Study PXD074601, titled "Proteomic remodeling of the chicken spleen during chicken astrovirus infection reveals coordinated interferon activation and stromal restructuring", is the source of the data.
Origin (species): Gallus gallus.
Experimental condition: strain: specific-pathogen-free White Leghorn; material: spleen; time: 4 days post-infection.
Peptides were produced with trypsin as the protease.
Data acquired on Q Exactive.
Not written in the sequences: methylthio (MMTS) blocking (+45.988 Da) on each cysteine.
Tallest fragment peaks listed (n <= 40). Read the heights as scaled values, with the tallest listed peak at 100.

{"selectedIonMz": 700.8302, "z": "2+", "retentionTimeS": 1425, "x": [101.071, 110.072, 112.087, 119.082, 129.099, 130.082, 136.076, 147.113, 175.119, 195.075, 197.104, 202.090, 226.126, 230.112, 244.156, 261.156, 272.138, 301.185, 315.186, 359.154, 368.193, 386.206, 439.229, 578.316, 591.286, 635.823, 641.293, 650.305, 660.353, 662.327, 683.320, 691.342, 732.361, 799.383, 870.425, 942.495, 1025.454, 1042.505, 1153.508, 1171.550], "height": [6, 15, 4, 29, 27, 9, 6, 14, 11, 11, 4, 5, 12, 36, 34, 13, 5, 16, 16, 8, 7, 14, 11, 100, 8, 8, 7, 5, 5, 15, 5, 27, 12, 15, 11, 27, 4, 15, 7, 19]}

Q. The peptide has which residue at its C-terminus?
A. The residue is lysine (K).

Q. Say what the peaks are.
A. imm. Q = 101.071 | imm. H = 110.072 | y1+ = 147.113 | b2+ = 230.112 | y2+ = 261.156 | b3+ = 359.154 | y5+ = 591.286 | y12-H2O++ = 641.293 | y12++ = 650.305 | y6+ = 662.327 | y7+ = 799.383 | y8+ = 870.425 | y10+ = 1042.505 | y11+ = 1171.550

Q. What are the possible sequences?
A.
* TQETAAHASGWNK (almost certain, 99%)